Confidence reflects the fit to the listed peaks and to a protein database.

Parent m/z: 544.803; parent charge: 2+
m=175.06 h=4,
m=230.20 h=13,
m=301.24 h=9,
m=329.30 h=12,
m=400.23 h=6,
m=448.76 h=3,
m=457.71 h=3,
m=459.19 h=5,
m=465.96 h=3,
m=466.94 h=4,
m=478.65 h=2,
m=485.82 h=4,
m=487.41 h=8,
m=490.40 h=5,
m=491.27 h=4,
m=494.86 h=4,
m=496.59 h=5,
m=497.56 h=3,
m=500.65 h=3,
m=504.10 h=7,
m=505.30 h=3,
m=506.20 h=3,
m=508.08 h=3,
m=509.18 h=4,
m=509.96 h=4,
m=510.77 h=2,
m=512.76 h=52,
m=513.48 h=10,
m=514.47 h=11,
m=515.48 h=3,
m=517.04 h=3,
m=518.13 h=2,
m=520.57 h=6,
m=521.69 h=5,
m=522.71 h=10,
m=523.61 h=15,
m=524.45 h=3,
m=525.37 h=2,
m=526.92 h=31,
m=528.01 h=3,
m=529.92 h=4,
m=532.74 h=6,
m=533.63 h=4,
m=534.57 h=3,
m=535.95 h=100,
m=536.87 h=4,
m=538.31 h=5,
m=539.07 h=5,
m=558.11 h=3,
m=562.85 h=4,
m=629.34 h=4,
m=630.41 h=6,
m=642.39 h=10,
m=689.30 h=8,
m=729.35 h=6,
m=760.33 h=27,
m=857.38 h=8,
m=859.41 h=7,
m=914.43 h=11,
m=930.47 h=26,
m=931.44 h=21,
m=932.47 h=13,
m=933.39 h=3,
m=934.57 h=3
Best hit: [TMT6plex]-VANQSQGR
Chance of being right: 99%
Monoisotopic mass: 1087.5937 Da
Intensity explained: 38%
Protein: Peroxisomal membrane protein 11A (Pex11a, O70597)
Fragment ions: p-H2O++ = 535.95 | y(7) = 760.33 | b(1) = 329.30 | b(3) = 514.47 | b(7) = 914.43 | b(4) = 642.39 | a(1) = 301.24 | y(6) = 689.30 | b(6) = 857.38 | b(2) = 400.23 | b(5) = 729.35 | y(1) = 175.06 | b(3) isotope = 515.48

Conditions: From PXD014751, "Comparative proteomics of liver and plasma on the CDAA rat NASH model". The sample was prepared from Rattus norvegicus. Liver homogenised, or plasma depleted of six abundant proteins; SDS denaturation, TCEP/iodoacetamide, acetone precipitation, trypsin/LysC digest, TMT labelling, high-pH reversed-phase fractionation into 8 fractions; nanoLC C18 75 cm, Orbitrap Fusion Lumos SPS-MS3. Sample details: strain: Han Wistar (RjHan:WI); time: 12 weeks on diet; diet: CDAA and CSAA animals mixed in one TMT plex. Digestion: trypsin. Fragmentation was carried out by CID, with Orbitrap Fusion Lumos as the instrument. Fragment tolerance: 0.5 m/z.